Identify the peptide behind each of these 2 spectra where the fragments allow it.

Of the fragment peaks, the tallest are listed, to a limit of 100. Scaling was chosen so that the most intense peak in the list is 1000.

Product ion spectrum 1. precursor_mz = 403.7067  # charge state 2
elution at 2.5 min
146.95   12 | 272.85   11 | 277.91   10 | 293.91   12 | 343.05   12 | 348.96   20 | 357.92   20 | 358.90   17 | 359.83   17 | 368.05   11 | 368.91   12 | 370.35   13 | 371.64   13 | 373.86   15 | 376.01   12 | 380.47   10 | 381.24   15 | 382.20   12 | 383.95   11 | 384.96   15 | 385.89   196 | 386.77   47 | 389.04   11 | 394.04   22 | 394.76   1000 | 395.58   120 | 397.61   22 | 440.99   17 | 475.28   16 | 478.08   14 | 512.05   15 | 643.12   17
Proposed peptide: no reliable match

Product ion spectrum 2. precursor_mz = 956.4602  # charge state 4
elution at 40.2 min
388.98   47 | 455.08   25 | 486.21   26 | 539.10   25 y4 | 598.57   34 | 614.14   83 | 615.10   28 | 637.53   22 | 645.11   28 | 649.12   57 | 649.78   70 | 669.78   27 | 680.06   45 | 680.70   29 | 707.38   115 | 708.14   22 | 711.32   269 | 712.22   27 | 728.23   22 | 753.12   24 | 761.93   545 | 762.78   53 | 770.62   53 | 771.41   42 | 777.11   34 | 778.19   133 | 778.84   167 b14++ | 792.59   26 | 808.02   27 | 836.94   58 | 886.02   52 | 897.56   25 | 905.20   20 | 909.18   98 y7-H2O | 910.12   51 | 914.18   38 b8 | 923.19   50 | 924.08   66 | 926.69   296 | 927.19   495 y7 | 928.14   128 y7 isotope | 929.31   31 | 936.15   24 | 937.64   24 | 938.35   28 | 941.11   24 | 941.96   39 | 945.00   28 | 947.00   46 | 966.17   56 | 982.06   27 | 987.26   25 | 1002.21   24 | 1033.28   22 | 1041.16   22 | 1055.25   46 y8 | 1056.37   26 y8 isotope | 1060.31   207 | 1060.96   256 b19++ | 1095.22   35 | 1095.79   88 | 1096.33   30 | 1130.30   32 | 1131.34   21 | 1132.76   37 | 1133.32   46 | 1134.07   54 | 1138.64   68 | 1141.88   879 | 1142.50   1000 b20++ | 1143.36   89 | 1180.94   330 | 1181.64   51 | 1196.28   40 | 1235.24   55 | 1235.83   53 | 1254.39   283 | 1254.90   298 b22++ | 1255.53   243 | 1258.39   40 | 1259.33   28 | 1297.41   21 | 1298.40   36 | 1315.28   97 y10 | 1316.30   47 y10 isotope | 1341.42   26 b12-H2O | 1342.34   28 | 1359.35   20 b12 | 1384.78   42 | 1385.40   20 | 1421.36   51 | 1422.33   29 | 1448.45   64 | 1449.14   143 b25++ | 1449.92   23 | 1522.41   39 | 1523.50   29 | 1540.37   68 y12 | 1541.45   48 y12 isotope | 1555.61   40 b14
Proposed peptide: IGRFGYGYGPYQPVPEQPLYPQPYQPQYQQYT
Est. probability: 90%
Elemental formula: C182H248N42O50
Precursor error: -1.0 ppm
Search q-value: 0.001
Organism: Homo sapiens

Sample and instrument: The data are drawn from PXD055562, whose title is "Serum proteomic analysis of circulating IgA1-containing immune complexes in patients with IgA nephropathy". Source species: Homo sapiens. enzyme=trypsin. Instrument for these spectra: LTQ Orbitrap Velos. Fragment masses are of low resolution, good to about 0.5 m/z.